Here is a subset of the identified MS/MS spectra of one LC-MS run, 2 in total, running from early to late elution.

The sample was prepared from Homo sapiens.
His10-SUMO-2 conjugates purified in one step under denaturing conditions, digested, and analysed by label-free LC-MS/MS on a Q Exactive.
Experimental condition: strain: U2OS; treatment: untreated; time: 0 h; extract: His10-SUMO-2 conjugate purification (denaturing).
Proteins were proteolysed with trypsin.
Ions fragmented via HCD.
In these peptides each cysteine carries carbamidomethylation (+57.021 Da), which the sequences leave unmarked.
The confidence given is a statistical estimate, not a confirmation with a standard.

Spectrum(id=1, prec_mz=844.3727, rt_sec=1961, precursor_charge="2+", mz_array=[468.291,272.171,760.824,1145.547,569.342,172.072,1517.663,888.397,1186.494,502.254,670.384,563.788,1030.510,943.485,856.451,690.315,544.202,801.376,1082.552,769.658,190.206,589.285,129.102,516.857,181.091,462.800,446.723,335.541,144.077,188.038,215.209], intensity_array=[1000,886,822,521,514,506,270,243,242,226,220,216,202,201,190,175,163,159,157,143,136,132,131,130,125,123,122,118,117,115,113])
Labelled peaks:
  272.171 y2
  468.291 y4
  569.342 y5
  670.384 y6
  856.451 y8
  943.485 y9
  1030.510 y10
  1145.547 y11
  1517.663 y14
Best candidate: [+42.0106]-QENEDSSDATTPVPR
Conf.: high
Alternatives: none in contention
Protein: Nuclear factor related to kappa-B-binding protein (NFRKB, Q6P4R8)
Position in protein: 489-503
Order taken from the database: E2-E4, D8-A9, P12-V13, P14-R15

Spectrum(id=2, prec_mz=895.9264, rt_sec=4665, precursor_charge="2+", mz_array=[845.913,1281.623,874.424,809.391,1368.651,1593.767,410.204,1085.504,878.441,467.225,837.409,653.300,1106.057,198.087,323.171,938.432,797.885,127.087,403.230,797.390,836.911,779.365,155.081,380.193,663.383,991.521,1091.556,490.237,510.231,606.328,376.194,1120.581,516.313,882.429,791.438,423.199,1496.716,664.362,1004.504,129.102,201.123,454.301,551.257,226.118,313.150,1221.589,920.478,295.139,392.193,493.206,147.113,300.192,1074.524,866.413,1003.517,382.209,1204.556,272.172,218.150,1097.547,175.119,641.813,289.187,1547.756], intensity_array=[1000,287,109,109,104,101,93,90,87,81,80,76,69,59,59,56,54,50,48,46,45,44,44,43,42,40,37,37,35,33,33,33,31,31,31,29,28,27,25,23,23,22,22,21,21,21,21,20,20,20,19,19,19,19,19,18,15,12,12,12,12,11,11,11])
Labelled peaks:
  175.119 y1
  376.194 y3
  490.237 y4
  653.300 y5
  809.391 y7
  938.432 y8
  1085.504 y9
  1281.623 y11
  1368.651 y12
  1496.716 y13
  1593.767 y14
  797.390 y14++
  845.913 y15++
  198.087 b2
  295.139 b3
  423.199 b4
  510.231 b5
  836.911 y15-H2O++
  493.206 b5-NH3
  226.118 internal PQ
  313.150 internal PQS
  323.171 internal PPQ
  410.204 internal PPQS
  606.328 internal PPQSPV
  797.885 y14++ isotope
  837.409 y15-H2O++ isotope
Best candidate: [+43.0058]-GPPQSPVFEGVYNNSR
Conf.: high
Alternatives: none in contention
Protein: Ataxin-2-like protein (ATXN2L, Q8WWM7)
Position in protein: 107-122
Order taken from the database: P6-V7, G10-V11, N14-S15